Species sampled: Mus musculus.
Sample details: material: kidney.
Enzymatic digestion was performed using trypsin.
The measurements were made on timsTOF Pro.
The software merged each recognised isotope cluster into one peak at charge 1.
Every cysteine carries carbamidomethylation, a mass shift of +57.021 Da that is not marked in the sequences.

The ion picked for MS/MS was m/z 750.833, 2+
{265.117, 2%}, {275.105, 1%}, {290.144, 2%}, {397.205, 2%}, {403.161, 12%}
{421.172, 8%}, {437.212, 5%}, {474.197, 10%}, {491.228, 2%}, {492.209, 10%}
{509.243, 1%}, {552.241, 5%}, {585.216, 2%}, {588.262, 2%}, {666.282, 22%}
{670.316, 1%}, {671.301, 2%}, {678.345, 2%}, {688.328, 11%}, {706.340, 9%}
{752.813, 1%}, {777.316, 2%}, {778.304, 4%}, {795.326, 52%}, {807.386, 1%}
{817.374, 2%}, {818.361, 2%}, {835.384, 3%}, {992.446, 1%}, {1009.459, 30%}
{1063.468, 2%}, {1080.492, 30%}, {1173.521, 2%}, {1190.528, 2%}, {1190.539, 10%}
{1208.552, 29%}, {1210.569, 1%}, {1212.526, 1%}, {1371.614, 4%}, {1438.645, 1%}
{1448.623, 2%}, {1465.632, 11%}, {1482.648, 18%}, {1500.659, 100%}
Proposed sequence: EYQAK(hib)ENDFDR
Certainty: high
Modified residues: hydroxyisobutyrylation on K5
Chemical formula: C64H93N17O25
Calculated mass: 1499.6529 Da
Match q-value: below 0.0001
Peak annotations:
mz,ion
290.144,y(2)
437.212,y(3)
552.241,y(4)
666.282,y(5)
795.326,y(6)
1009.459,y(7)
1080.492,y(8)
1208.552,y(9)
1371.614,y(10)
421.172,b(3)
492.209,b(4)
706.340,b(5)
835.384,b(6)
777.316,y(6)-H2O
778.304,y(6)-NH3
1063.468,y(8)-NH3
1190.539,y(9)-H2O
275.105,b(2)-H2O
403.161,b(3)-H2O
474.197,b(4)-H2O
688.328,b(5)-H2O
817.374,b(6)-H2O
818.361,b(6)-NH3
265.117,a(2)
678.345,a(5)
807.386,a(6)
1500.659,precursor